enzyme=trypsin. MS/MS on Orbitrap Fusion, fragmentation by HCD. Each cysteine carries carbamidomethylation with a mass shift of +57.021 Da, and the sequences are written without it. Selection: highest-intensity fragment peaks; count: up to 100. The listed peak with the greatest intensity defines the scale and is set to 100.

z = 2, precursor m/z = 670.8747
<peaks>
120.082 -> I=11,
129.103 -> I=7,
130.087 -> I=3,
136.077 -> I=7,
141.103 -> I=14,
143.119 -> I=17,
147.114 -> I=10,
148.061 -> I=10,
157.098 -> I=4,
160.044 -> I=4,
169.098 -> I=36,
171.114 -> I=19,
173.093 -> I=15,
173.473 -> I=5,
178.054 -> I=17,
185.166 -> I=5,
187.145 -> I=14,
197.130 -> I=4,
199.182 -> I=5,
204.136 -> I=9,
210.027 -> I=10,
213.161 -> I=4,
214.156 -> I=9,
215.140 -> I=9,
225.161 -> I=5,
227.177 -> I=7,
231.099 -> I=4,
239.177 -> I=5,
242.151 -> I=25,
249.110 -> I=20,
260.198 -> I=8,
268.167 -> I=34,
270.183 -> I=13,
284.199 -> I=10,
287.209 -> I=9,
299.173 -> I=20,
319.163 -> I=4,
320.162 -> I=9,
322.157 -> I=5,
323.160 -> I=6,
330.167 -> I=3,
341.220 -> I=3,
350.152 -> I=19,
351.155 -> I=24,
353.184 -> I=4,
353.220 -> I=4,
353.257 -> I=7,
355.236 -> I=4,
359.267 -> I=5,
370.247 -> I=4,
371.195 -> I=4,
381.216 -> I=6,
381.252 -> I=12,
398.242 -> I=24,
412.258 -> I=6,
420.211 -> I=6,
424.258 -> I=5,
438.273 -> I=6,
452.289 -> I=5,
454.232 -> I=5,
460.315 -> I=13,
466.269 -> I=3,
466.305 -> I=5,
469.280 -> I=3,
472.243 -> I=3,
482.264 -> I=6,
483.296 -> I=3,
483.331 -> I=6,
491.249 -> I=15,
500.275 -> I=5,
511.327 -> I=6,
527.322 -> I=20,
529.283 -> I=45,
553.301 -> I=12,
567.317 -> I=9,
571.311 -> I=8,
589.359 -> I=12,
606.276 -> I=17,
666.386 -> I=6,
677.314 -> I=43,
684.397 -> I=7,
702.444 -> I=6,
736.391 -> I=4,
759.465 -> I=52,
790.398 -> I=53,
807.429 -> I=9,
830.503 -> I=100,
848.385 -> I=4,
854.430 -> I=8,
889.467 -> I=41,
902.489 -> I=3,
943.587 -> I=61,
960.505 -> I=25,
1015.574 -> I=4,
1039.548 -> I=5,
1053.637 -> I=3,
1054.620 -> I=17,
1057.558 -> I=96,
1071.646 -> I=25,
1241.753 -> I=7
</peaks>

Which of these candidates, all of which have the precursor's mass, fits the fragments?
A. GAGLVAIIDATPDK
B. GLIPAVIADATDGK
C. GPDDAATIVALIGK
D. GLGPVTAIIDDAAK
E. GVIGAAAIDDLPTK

The peptide is GLIPAVIADATDGK (B). The b and y ion matches total 4 for A, 16 for B, 3 for C, 3 for D and 5 for E.

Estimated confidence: 0.99
What each peak is: 129.103 is y1-H2O, 130.087 is y1-NH3, 143.119 is a2, 147.114 is y1, 171.114 is b2, 204.136 is y2, 268.167 is internal PAV, 284.199 is b3, 319.163 is y3, 353.257 is a4, 355.236 is internal AVIA, 371.195 is internal IADA, 381.252 is b4, 420.211 is y4, 452.289 is b5, 472.243 is y10-NH3++, 491.249 is y5, 529.283 is y11++, 567.317 is internal PAVIAD, 606.276 is y6, 677.314 is y7, 790.398 is y8, 889.467 is y9, 960.505 is y10, 1039.548 is y11-H2O, 1057.558 is y11